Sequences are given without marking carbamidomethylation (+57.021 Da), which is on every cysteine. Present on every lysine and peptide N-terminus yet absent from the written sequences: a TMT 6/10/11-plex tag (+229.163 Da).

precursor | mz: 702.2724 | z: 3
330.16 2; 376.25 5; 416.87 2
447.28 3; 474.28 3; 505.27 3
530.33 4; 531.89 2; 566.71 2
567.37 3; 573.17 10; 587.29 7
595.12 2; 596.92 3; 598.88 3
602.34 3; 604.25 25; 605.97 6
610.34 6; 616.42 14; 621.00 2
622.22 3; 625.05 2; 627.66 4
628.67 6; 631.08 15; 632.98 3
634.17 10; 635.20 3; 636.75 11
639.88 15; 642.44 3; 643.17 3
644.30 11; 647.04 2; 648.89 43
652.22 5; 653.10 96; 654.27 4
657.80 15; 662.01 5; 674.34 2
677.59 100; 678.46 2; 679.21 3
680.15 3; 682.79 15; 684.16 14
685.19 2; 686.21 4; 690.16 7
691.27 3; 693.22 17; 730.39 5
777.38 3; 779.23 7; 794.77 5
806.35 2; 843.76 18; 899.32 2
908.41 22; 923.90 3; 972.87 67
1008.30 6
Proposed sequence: QYHES[Phospho]EEESEEEEAA [95%]
Elemental formula: C80[13C]4H123N19[15N]O41P
Calculated monoisotopic mass: 2103.7997 Da
Matched intensity: 33%
Residues the ladder does not order: Q1-S9
Assigned peaks:
- y6, 677.59
- b11++, 843.76
- b12++ +E, 908.41
- b13++ +E, 972.87
- b8-H3PO4++, 622.22
- b10-H3PO4++, 730.39
- b11-H3PO4++, 794.77
- b13-H3PO4++, 923.90
- y6 isotope, 678.46

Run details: Source species: Homo sapiens. Conditions of this sample: strain: HEK293T; material: cells; extract: phosphopeptide enrichment (Fe-NTA); fraction: 1. The protein sample was treated with trypsin for digestion. MS/MS on Orbitrap Fusion Lumos, fragmentation by CID. Fragment m/z values are accurate only to about 0.5.